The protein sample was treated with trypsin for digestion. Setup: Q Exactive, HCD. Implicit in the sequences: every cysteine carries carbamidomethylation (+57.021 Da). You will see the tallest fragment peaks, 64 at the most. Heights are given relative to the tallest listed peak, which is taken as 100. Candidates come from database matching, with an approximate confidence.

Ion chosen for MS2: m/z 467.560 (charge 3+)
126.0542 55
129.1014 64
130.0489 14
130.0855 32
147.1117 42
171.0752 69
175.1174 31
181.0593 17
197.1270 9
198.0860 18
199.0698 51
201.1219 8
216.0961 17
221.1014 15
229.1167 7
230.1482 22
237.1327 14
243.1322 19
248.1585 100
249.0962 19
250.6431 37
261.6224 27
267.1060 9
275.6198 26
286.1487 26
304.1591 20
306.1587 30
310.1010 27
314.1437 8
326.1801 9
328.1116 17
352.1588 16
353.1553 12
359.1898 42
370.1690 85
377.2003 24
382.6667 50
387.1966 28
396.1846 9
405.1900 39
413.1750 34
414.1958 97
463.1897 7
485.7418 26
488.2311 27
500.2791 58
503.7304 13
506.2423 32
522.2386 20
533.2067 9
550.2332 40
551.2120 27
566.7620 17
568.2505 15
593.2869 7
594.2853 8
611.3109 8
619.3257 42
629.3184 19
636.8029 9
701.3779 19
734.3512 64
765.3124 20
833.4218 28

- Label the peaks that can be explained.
  147.1117 (y1 +K), 248.1585 (y2 +T), 377.2003 (y3 +E), 506.2423 (y4 +E), 619.3257 (y5 +L), 734.3512 (y6 +D), 833.4218 (y7 +V), 485.7418 (y8^2 +H), 593.2869 (y10^2 +SQ), 636.8029 (y11^2 +S), 216.0961 (b2 +QS), 129.1014 (y1-H2O), 130.0855 (y1-NH3), 230.1482 (y2-H2O), 359.1898 (y3-H2O), 488.2311 (y4-H2O), 198.0860 (b2-H2O), 199.0698 (b2-NH3), 413.1750 (b4-H2O), 550.2332 (b5-H2O), 551.2120 (b5-NH3), 275.6198 (b5-H2O^2), 765.3124 (b7-NH3), 382.6667 (b7-H2O^2), 503.7304 (b9-H2O^2), 201.1219 (int DL-CO), 229.1167 (int DL), 237.1327 (int HV), 243.1322 (int LE), 352.1588 (int HVD), 353.1553 (int SQH)

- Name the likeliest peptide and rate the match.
  QSSQHVDLEETK (confident)

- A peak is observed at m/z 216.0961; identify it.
  That peak, m/z 216.0961, is b2: the first 2 residues (QS), charge 1+.

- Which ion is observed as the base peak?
  Ion: y2. m/z: 248.1585. Corresponds to the last 2 residues (TK), charge 1+.